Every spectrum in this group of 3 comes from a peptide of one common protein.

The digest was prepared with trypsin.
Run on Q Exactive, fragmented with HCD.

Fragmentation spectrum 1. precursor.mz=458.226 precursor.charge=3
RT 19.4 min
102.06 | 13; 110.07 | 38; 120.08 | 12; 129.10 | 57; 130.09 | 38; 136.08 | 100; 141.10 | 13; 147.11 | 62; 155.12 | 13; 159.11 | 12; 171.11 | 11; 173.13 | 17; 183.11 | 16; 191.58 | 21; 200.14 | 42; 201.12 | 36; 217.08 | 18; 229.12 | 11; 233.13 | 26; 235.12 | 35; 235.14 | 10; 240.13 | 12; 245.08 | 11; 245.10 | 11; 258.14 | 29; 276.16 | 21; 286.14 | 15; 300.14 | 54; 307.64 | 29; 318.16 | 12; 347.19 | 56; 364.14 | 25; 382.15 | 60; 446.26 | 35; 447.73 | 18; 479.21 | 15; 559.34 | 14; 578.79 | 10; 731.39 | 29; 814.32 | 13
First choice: HPM(+15.99)PYGDLVAQ(+0.98)K, probability 99%
Peak labels: 136.08 [immonium Y]; 147.11 [y1]; 382.15 [b3]; 129.10 [y1-H2O]; 347.19 [y3]; 130.09 [y1-NH3]; 110.07 [immonium H]; 201.12 [internal DL-CO]; 446.26 [y4]; 235.12 [b2]; 258.14 [y2-H2O]; 731.39 [y7]; 364.14 [b3-H2O]; 191.58 [b3++]; 276.16 [y2]; 479.21 [b4]; 286.14 [internal GDL]; 559.34 [y5]; 814.32 [b7]; 318.16 [b3-CH4SO]; 245.10 [internal PM(+15.99)]; 171.11 [internal VA]; 229.12 [internal DL]

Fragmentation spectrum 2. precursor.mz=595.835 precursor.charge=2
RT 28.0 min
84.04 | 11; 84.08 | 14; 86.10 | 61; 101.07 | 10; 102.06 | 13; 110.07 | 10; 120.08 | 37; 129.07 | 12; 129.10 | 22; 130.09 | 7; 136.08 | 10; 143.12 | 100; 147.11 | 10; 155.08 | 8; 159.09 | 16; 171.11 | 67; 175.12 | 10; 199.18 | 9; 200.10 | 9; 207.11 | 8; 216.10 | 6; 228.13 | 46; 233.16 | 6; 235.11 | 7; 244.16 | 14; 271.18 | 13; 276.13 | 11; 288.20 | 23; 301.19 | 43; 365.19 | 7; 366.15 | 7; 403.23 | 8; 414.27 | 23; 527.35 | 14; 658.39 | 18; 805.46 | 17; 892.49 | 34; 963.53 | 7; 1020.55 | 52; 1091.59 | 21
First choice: VAGASFMLLGPK, probability 99%
Peak labels: 143.12 [a2]; 171.11 [b2]; 86.10 [immonium L/I]; 1020.55 [y10]; 228.13 [b3]; 301.19 [y3]; 120.08 [immonium F]; 892.49 [y8]; 414.27 [y4]; 129.10 [y1-H2O]; 1091.59 [y11]; 658.39 [y6]; 805.46 [y7]; 84.08 [immonium K-NH3]; 244.16 [y2]; 527.35 [y5]; 129.07 [internal AG]; 147.11 [y1]; 101.07 [internal AG-CO]; 200.10 [internal AGA]; 155.08 [internal GP]; 207.11 [internal SF-CO]; 963.53 [y9]; 235.11 [internal SF]; 366.15 [internal SFM]; 130.09 [y1-NH3]; 216.10 [internal GAS]

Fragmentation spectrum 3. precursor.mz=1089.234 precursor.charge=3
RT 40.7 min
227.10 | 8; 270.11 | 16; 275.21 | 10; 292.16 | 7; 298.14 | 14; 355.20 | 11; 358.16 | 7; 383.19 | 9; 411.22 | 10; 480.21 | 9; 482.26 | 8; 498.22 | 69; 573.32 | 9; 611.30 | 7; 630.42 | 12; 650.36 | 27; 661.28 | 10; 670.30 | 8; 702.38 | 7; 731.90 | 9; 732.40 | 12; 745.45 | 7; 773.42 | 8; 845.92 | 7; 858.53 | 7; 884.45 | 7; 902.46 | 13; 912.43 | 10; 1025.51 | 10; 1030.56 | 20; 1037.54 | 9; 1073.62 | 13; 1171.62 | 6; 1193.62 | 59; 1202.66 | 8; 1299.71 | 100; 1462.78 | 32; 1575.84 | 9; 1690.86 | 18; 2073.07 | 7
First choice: KYPAELAGSLYPN(+0.98)GIDIYPESQLDELIKK, probability 90%
Peak labels: 1299.71 [y11]; 498.22 [internal PN(+0.98)GID]; 1193.62 [b11]; 1462.78 [y12]; 650.36 [y11++]; 1030.56 [b10]; 270.11 [internal PN(+0.98)G]; 298.14 [internal PAE]; 1073.62 [y9]; 902.46 [b17++]; 630.42 [y5]; 732.40 [y12++ M+1]; 411.22 [internal PAEL]; 275.21 [y2]; 731.90 [y12++]; 383.19 [internal PN(+0.98)GI]; 482.26 [internal PAELA]; 773.42 [b7]; 670.30 [internal PESQLD]; 227.10 [internal PE]; 1202.66 [y10]; 845.92 [b16++]; 745.45 [y6]; 611.30 [internal PN(+0.98)GIDI]; 2073.07 [y18]; 858.53 [y7]; 702.38 [b6]; 292.16 [b2]; 358.16 [internal LDE]

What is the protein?
CobW/HypB/UreG nucleotide-binding domain-containing protein (COPRO5265_1089, B5Y9F3, Coprothermobacter proteolyticus).

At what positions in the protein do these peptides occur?
KYPAELAGSLYPNGIDIYPESQLDELIKK (45-73), VAGASFMLLGPK (100-111), HPMPYGDLVAQK (156-167).

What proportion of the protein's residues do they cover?
Residue count: 53 covered of 438 total (12%).